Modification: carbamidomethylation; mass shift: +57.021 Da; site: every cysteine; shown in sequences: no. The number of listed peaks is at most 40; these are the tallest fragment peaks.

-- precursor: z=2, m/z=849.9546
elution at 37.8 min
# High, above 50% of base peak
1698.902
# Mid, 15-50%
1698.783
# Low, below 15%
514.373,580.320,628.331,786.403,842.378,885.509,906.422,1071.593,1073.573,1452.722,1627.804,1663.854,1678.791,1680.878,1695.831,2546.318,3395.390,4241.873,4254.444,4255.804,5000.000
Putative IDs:
1. KEQLEGENQELLLR, uncertain, 60%
Annotated peaks: 514.37 y4 | 885.51 y7 | 1071.59 y9 | 628.33 b5 | 1698.90 precursor

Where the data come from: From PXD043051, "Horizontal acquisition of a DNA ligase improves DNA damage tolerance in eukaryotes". Species: Adineta vaga. Sample conditions: material: whole animal soluble protein extract. The digesting enzyme was trypsin. Spectrometer: timsTOF Pro.